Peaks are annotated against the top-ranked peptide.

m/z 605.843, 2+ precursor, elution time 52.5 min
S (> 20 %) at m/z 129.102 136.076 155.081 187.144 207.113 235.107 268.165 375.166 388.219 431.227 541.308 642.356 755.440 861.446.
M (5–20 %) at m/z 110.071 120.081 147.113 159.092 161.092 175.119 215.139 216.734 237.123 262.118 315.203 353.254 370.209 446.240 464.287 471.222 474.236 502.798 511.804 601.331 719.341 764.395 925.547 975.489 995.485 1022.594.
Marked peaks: 175.119 = y1; 541.308 = y5; 642.356 = y6; 755.440 = y7; 925.547 = y9; 1022.594 = y10; 511.804 = y10++; 502.798 = y10-H2O++; 161.092 = a2; 268.165 = int(PGL)
Putative peptide: TSPGLLTPPTAR (99%)
Mods: none | Elemental formula: C53H91N15O17 | Matched intensity: 27% | Bonds covered: 6 of 11 | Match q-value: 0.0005 | From protein: mannose-1-phosphate guanylyltransferase (A0A0F7SLT4) | Protein positions: 269-280 | Protein's organism: Phaffia rhodozyma | Observed mass: 1209.671 Da
Likely also present: SFNPYNVPGSK (2+, m/z 605.30): 147.113 = y1; 235.107 = b2; 388.219 = y4; 601.331 = y6; 764.395 = y7; 861.446 = y8; 975.489 = y9

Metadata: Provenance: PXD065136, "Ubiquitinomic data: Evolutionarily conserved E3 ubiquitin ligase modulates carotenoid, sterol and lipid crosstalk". The biological material was derived from Phaffia rhodozyma. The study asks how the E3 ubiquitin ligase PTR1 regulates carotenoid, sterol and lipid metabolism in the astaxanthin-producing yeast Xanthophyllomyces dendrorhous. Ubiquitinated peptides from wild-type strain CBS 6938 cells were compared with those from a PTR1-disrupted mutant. Sample conditions: strain: CBS 6938; material: cells; time: 12 h culture; extract: K-ε-GG ubiquitin remnant peptide enrichment. Digestion: trypsin. Acquisition details: instrument Q Exactive HF-X, fragmentation HCD.